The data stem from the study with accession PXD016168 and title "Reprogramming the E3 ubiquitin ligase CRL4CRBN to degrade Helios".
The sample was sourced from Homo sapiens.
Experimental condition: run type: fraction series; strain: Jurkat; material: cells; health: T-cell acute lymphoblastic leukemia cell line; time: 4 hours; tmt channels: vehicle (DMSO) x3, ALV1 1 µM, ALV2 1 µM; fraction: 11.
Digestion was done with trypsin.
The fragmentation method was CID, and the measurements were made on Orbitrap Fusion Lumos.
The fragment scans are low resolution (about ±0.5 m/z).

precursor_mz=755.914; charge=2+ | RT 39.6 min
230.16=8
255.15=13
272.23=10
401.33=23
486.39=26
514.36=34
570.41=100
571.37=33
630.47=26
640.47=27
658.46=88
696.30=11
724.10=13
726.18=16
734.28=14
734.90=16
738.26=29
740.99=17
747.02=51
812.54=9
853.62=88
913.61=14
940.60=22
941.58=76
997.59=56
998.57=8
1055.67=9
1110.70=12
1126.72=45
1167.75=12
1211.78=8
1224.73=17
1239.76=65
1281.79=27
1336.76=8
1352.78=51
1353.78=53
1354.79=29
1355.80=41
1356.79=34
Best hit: (tmt)-GGGLGSPGEGGALPR (confidence 0.99)
PTMs: a TMT 6/10/11-plex tag on the N-terminus
Intensity explained: 68%
Protein: Cytoplasmic tRNA 2-thiolation protein 1 (CTU1, Q7Z7A3)
Position in protein: 195-209
Taxon: Homo sapiens
Order taken from the database: P7-G8
Ions assigned: 255.15: y2-NH3, 272.23: y2, 401.33: b3, 486.39: a4, 514.36: b4, 570.41: y6, 630.47: a6, 640.47: b6-H2O, 658.46: b6, 747.02: precursor-H2O^2, 812.54: b8, 853.62: y9, 913.61: a9, 940.60: y10, 941.58: b9, 997.59: y11, 1055.67: b11, 1110.70: y12, 1126.72: b12, 1167.75: y13, 1211.78: a13, 1224.73: y14, 1239.76: b13, 1336.76: b14